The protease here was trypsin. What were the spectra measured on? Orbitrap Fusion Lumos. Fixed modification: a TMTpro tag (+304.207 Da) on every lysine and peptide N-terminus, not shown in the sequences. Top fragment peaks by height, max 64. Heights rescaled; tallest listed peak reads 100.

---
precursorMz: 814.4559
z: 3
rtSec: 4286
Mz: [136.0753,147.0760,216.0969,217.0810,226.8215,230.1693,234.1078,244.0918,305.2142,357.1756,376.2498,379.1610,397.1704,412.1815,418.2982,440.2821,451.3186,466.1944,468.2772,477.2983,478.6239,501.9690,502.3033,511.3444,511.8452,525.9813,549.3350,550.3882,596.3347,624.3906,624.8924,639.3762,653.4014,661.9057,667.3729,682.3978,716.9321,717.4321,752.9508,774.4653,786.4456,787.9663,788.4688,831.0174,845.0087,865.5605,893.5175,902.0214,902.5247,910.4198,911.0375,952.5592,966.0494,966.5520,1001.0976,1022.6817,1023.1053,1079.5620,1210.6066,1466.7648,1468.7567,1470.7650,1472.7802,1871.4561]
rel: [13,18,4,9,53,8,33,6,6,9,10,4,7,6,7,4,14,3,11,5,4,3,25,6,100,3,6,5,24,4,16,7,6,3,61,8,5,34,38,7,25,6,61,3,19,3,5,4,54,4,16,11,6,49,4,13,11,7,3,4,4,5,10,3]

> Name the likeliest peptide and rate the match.
ATLKPEGQAALDQLYSQ [confident]

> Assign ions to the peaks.
immonium Y 136.08, y1 147.08, y2-H2O 216.10, y2-NH3 217.08, y2 234.11, internal DQ 244.09, whole tag 305.21, internal LDQ 357.18, b1 376.25, y3-H2O 379.16, y3 397.17, internal PEGQ 412.18, b2 477.30, b4²⁺ 511.85, b6²⁺ 624.89, b7²⁺ 653.40, b8²⁺ 717.43, b9²⁺ 752.95, b10²⁺ 788.47, b11²⁺ 845.01, b12-H2O²⁺ 893.52, b12²⁺ 902.52, b13²⁺ 966.55, b4 1022.68

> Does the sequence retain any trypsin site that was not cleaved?
No missed sites.

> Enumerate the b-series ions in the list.
b1, b2, b4, b6, b7, b8, b9, b10, b11, b12 and b13.

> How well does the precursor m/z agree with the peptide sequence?
The theoretical value, m/z 814.4559, yields a relative error of 0.0 ppm.